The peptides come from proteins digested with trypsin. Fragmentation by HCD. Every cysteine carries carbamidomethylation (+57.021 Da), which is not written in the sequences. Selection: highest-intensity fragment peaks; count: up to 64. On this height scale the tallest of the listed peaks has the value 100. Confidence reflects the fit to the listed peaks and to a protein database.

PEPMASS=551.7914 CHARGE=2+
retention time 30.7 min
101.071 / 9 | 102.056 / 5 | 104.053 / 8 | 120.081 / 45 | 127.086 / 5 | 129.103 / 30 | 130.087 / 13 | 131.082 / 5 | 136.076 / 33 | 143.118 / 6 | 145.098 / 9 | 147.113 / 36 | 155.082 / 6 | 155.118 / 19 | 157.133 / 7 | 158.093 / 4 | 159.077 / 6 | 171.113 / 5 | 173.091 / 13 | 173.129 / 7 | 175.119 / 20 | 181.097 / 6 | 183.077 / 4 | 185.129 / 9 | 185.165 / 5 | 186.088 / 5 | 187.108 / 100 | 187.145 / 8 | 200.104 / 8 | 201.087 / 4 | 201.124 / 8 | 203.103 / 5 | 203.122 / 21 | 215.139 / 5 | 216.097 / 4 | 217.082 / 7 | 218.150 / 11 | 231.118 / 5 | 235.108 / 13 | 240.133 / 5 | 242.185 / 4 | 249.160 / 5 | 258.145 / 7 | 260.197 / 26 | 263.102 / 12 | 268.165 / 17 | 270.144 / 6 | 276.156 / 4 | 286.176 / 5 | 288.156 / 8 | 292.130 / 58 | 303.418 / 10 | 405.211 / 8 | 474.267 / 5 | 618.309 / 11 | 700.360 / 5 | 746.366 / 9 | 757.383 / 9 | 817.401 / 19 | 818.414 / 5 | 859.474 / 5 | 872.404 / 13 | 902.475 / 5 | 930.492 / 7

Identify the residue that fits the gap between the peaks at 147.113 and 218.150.
The peaks are 71.037 apart, matching alanine (A) with residue mass 71.037.

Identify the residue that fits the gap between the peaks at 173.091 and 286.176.
The residue matching the gap of 113.085 is leucine or isoleucine (L/I), residue mass 113.084.

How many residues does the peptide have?
It has 11 residues.

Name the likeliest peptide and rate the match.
{"ATLAQAEAEAK": "almost certain, 99%"}

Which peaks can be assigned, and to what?
| m/z | ion |
|---|---|
| 101.071 | immonium Q |
| 102.056 | immonium E |
| 129.103 | y(1)-H2O |
| 130.087 | y(1)-NH3 |
| 145.098 | a(2) |
| 147.113 | y(1) |
| 155.082 | b(2)-H2O |
| 173.091 | b(2) |
| 201.124 | y(2)-NH3 |
| 218.150 | y(2) |
| 268.165 | b(3)-H2O |
| 286.176 | b(3) |
| 618.309 | y(6) |
| 746.366 | y(7) |
| 817.401 | y(8) |
| 930.492 | y(9) |

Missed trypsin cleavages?
Missed cleavages: none.

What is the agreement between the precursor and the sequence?
The error is +1.5 ppm relative to the theoretical m/z of 551.7906.